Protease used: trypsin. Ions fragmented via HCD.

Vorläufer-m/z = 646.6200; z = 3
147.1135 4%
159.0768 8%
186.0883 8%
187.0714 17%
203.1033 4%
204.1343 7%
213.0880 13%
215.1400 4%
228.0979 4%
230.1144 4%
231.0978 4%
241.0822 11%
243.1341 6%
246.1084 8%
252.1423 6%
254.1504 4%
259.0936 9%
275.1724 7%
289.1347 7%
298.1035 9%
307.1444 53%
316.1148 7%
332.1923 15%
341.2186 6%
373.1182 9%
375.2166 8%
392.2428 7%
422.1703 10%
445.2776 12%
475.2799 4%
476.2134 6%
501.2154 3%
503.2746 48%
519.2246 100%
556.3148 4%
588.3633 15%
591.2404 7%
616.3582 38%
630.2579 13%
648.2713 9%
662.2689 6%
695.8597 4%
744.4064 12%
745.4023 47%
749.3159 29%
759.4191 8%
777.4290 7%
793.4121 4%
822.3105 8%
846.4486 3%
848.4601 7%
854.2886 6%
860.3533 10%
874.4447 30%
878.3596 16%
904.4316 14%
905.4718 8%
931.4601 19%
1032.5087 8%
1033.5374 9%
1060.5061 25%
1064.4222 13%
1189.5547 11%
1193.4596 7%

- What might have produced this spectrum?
  RAFQLEEGEETEPDC[+57.0215]K
Confidence: 99%

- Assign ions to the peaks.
  519.2246 → y4
307.1444 → y2
503.2746 → b4
745.4023 → b6
616.3582 → b5
874.4447 → b7
749.3159 → y6
1060.5061 → b9
931.4601 → b8
187.0714 → EG internal
878.3596 → y7
588.3633 → a5
1064.4222 → y9
213.0880 → PD internal
630.2579 → y5-H2O
241.0822 → EE-H2O internal
1189.5547 → b10
422.1703 → y3
860.3533 → y7-H2O
298.1035 → EEG-H2O internal
648.2713 → y5
259.0936 → EE internal
373.1182 → PDC[+57.0215] internal
159.0768 → EG-CO internal
375.2166 → b3
1032.5087 → a9
316.1148 → EEG internal
289.1347 → y2-H2O
1193.4596 → y10
243.1341 → b4-H2O²⁺
252.1423 → b4²⁺
147.1135 → y1
231.0978 → ET internal
475.2799 → a4
203.1033 → ET-CO internal
501.2154 → y4-H2O
846.4486 → a7

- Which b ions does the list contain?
  b3, b4, b5, b6, b7, b8, b9 and b10.

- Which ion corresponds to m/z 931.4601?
  Assignment for m/z 931.4601: b8, i.e. the first 8 residues (RAFQLEEG), charge 1+.

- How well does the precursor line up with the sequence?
  Calc. m/z 646.6230, error -4.7 ppm.

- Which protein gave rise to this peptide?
  Coilin (COIL, P38432), residues 112 to 127.